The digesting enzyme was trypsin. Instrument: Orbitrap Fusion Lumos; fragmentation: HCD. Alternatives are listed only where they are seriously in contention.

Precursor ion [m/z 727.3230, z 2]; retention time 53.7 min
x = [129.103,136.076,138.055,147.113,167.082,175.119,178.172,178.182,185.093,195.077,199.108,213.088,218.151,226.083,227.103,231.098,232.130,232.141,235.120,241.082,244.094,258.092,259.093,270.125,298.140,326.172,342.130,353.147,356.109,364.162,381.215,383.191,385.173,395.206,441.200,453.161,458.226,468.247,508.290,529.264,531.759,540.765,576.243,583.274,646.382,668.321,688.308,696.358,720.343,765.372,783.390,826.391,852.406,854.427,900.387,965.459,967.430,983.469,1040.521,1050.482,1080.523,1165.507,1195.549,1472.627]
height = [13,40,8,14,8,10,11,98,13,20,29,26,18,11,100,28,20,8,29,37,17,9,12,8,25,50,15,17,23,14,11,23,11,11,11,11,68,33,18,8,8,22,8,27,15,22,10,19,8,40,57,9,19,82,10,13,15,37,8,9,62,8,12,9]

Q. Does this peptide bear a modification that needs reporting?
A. No, there is none to report.

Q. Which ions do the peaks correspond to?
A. 147.113: y1 +K, 218.151: y2 +A, 381.215: y3 +Y, 468.247: y4 +S, 583.274: y5 +D, 696.358: y6 +I, 783.390: y7 +S, 854.427: y8 +A, 983.469: y9 +E, 1080.523: y10 +P, 540.765: y10 2+, 1195.549: y11 +D, 259.093: b2 +EE, 129.103: y1-H2O, 765.372: y7-H2O, 383.191: y7-H2O 2+, 965.459: y9-H2O, 531.759: y10-H2O 2+, 241.082: b2-H2O, 356.109: b3-H2O, 453.161: b4-H2O, 231.098: a2, 185.093: int DP-CO, 199.108: int PE-CO, 213.088: int DP, 227.103: int PE, 298.140: int PEA, 342.130: int EDP, 385.173: int PEAS, 136.076: Y immonium

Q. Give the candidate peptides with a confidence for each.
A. EEDPEASIDSYAK
Conf.: 0.99
Probably mixed in: ENVPHEPDYEDSPC(cam)LYGR [z=3] - 175.119: y1, 232.141: y2, 244.094: b2, 395.206: y3, 508.290: y4, 668.321: y5, 852.406: y7, 967.430: y8